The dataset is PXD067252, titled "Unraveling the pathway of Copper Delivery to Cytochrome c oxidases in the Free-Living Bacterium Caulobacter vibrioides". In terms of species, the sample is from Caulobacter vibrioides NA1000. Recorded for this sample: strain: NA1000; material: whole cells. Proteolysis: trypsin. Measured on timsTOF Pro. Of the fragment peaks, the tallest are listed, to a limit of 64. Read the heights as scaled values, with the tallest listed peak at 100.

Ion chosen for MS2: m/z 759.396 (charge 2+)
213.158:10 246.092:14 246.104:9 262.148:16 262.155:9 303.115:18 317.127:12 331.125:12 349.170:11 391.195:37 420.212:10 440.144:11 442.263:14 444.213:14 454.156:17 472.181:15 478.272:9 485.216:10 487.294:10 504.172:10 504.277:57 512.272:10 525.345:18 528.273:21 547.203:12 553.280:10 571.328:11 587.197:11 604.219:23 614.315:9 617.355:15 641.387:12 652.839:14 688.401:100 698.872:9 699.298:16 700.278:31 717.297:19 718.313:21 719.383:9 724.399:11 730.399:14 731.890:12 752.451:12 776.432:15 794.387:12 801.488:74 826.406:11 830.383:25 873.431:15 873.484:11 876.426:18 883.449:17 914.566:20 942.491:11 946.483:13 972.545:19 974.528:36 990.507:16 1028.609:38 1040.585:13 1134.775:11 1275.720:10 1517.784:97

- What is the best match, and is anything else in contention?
  GN(deam)TSENLIALLESR
Confidence: good

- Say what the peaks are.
  246.10 = a3, 262.15 = y2, 331.13 = int. SEN, 391.20 = y3, 504.28 = y4, 587.20 = b6-NH3, 604.22 = b6, 617.36 = y5, 688.40 = y6, 699.30 = b7-H2O, 700.28 = b7-NH3, 717.30 = b7, 801.49 = y7, 830.38 = b8, 914.57 = y8, 1028.61 = y9, 1517.78 = parent

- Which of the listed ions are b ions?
  b6, b7 and b8.